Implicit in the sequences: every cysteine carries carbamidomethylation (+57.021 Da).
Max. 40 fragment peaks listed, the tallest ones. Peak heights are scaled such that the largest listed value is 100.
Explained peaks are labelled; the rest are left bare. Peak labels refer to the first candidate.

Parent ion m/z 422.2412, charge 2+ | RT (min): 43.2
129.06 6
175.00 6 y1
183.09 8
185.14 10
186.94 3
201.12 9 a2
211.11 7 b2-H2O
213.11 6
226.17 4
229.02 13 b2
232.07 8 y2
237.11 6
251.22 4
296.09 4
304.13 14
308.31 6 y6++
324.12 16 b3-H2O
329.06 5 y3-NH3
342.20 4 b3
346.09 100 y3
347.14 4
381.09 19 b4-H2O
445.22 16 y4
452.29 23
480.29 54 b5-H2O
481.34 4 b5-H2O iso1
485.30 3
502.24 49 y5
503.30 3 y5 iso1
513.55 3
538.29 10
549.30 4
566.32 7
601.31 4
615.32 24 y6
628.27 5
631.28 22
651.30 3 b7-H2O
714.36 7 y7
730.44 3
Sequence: EVLGVNGR, near certain, 99%
Formula: C35H62N12O12; Calculated monoisotopic mass: 842.4610 Da; Intensity explained: 70%; Bond coverage: 7 of 7; Measured neutral mass: 842.468 Da

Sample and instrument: The sample derives from Leishmania donovani. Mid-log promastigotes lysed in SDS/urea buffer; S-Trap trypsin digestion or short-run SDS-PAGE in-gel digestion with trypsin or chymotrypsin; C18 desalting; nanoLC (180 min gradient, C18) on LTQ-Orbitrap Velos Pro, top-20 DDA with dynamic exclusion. Experimental condition: strain: HU3; material: promastigote cells; time: mid-logarithmic growth phase; medium: RPMI with 10% fetal bovine serum and hemin. Enzymatic digestion was performed using trypsin. Note that the instrument was LTQ Orbitrap Velos. The fragment scans are low resolution (about ±0.5 m/z).